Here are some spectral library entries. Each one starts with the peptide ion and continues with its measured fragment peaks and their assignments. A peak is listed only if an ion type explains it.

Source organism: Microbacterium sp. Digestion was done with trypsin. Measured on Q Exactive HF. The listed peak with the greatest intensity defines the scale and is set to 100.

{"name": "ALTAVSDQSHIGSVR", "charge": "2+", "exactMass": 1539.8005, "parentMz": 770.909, "mz": [157.13,173.09,175.12,185.13,268.17,286.18,339.20,357.21,418.24,531.32,543.27,668.39,678.86,755.41,866.44,883.48,998.50,1085.53,1184.60,1255.64,1356.69], "y": [18,5,6,22,30,8,30,15,21,14,4,6,5,16,5,19,16,100,34,7,14], "ann": ["a2","internal TA","y1","b2","b3-H2O","b3","b4-H2O","b4","y4","y5","y10++","y6","y13++","y7","y8-NH3","y8","y9","y10","y11","y12","y13"]}
Est. probability: 99%

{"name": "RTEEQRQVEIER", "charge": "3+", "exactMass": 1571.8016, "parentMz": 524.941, "mz": [112.09,157.11,158.09,175.12,387.20,400.70,417.25,488.25,516.24,529.29,546.29,593.82,645.36,699.85,700.35,708.86,773.41,911.44], "y": [24,7,9,100,11,9,13,15,53,37,28,8,15,25,26,12,15,8], "ann": ["imm R-NH3","y1-H2O","y1-NH3","y1","b3","b6++","y3","a4","b4","y8++","y4","y9++","y5","b11++","y11-NH3++","y11++","y6","b7-NH3"]}
Est. probability: 99%